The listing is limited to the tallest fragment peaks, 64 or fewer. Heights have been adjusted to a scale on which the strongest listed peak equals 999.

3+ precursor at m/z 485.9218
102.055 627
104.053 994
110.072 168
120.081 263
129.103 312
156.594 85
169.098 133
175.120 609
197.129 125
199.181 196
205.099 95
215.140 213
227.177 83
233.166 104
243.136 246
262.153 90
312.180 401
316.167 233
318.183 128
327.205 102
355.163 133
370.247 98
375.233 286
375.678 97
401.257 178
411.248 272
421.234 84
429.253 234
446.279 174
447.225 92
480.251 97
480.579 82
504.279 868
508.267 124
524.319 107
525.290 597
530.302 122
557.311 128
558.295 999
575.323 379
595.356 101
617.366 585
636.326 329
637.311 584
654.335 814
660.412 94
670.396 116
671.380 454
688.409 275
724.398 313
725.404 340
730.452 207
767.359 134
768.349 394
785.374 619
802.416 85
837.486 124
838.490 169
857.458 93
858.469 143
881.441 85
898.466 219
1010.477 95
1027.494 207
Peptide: no peptide assigned

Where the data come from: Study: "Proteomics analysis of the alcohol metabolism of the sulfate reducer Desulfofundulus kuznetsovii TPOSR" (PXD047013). Organism of origin: Desulfofundulus sp. TPOSR. Conditions of this sample: strain: TPOSR (DSM 110707); genome: GCF_011393055.1; material: cells; treatment: lactate (20 mM) as electron donor; time: mid-exponential phase. The proteins were cleaved with trypsin. Spectra were acquired by HCD fragmentation; the instrument was Orbitrap Exploris 480.